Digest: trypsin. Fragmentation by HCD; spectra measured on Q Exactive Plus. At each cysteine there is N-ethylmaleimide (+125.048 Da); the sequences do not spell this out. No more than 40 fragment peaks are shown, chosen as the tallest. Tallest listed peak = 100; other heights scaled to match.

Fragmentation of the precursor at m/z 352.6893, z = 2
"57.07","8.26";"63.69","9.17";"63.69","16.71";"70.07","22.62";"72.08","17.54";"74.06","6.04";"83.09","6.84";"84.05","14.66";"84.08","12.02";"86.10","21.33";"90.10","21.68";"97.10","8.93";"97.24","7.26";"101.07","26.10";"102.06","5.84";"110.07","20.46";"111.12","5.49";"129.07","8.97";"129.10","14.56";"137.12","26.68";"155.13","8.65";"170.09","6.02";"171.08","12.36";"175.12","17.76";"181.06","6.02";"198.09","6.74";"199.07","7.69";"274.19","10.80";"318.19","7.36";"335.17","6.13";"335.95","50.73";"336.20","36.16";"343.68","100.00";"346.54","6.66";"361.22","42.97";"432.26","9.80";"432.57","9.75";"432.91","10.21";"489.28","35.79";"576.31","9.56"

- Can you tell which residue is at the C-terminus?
  Arginine, R.

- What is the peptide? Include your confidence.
  QSGASVR (99%)

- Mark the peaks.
  immonium V: 72.08
immonium Q-NH3: 84.05
a1: 101.07
internal-GA: 129.07
y1: 175.12
b2-H2O: 198.09
b2-NH3: 199.07
y2: 274.19
parent-H2O 2+: 343.68
y3: 361.22
y4: 432.26
y5: 489.28
y6: 576.31

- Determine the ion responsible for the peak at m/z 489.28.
  The m/z 489.28 peak is y5, meaning the last 5 residues (GASVR), charge 1+.

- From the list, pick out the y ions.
  y1, y2, y3, y4, y5 and y6.